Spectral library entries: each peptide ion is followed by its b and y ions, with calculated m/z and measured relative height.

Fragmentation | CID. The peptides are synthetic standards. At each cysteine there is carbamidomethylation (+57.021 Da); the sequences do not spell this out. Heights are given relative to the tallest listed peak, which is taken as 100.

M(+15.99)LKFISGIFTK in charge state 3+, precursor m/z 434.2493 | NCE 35
147.1128 3 y1
195.1145 1 b3++
198.1181 3 y3++
248.1605 4 y2
254.6601 7 y4++
261.1267 8 b2
268.6487 1 b4++
283.1708 9 y5++
325.1907 19 b5++
326.6869 84 y6++
368.7068 33 b6++
383.2289 11 y7++
389.2217 6 b3
395.2289 70 y3
397.2175 16 b7++
453.7595 19 b8++
456.7631 4 y8++
508.3130 20 y4
520.8106 29 y9++
527.2937 9 b9++
536.2901 28 b4
565.3344 77 y5
577.3526 9 y10++
577.8176 9 b10++
649.3742 50 b5
652.3665 100 y6
736.4062 10 b6
765.4505 1 y7
793.4277 18 b7
906.5117 2 b8
912.5189 1 y8
1040.6139 1 y9
1053.5802 1 b9

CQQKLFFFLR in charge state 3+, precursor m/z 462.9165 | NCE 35
175.1190 8 y1
218.1394 3 y3++
273.1287 2 b4++
288.2030 14 y2
289.0965 15 b2
291.6736 16 y4++
329.6707 28 b5++
365.2078 21 y5++
403.2049 23 b6++
417.1551 21 b3
421.7498 9 y6++
435.2714 95 y3
476.7391 9 b7++
485.7973 14 y7++
545.2501 18 b4
549.8266 100 y8++
550.2733 23 b8++
582.3398 90 y4
658.3341 16 b5
729.4083 33 y5
805.4025 10 b6
842.4923 2 y6
952.4709 1 b7
1099.5393 1 b8

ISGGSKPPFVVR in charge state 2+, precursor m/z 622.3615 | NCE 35
175.1190 1 y1
201.1234 1 b2
258.1448 1 b3
265.6503 1 b6++
274.1874 1 y2
314.1767 1 b7++
315.1663 1 b4
357.7185 3 y6++
362.7030 1 b8++
373.2558 1 y3
402.1983 4 b5
421.7660 1 y7++
436.2372 1 b9++
465.2820 1 y8++
485.7715 1 b10++
520.3242 1 y4
522.3035 21 y10++
530.2933 10 b6
535.3057 1 b11++
565.8195 31 y11++
617.3770 4 y5
627.3461 1 b7
714.4297 100 y6
724.3988 1 b8
842.5247 7 y7
871.4672 1 b9
929.5567 2 y8
970.5356 2 b10
986.5782 1 y9
1043.5996 3 y10
1069.6040 3 b11
1130.6317 1 y11

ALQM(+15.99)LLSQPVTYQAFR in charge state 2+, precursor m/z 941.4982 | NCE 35
313.1870 1 b3
322.1874 2 y2
393.2245 3 y3
460.2224 2 b4
521.2831 8 y4
555.2905 1 y9++
573.3065 6 b5
655.3486 1 y11++
684.3464 10 y5
686.3906 16 b6
773.4226 9 b7
785.3940 18 y6
785.4083 18 y13++
884.4625 12 y7
901.4811 35 b8
905.9797 1 y15++
981.5153 100 y8
998.5339 1 b9
1097.6023 7 b10
1109.5739 19 y9
1196.6058 34 y10
1198.6500 9 b11
1309.6899 11 y11
1361.7134 3 b12
1422.7739 2 y12
1489.7720 2 b13
1560.8091 2 b14
1569.8093 1 y13
1697.8679 1 y14
1707.8774 2 b15